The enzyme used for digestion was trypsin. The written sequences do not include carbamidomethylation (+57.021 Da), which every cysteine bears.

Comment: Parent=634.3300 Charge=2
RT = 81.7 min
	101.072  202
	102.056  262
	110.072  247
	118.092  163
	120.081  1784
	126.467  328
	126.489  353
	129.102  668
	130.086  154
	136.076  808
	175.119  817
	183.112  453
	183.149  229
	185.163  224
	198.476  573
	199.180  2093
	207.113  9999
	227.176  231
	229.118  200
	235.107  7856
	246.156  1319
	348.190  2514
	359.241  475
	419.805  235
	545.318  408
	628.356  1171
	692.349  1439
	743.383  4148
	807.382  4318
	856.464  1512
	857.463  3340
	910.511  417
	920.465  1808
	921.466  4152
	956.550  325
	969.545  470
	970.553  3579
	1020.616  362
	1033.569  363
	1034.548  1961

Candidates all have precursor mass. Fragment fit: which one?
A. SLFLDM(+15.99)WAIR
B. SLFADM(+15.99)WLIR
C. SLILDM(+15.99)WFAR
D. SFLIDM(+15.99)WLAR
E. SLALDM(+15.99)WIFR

Candidate D. Tally of matched b and y ions: 7 for A, 3 for B, 2 for C, 9 for D and 1 for E.

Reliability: 99%
Identified fragments: immonium F = 120.081 | y1+ = 175.119 | internal LI-CO = 199.180 | a2+ = 207.113 | internal LI = 227.176 | internal ID = 229.118 | b2+ = 235.107 | y2+ = 246.156 | b3+ = 348.190 | y3+ = 359.241 | y4+ = 545.318 | y5-CH4SO+ = 628.356 | y5+ = 692.349 | y6-CH4SO+ = 743.383 | y6+ = 807.382 | y7-CH4SO+ = 856.464 | y7+ = 920.465 | y8-CH4SO+ = 969.545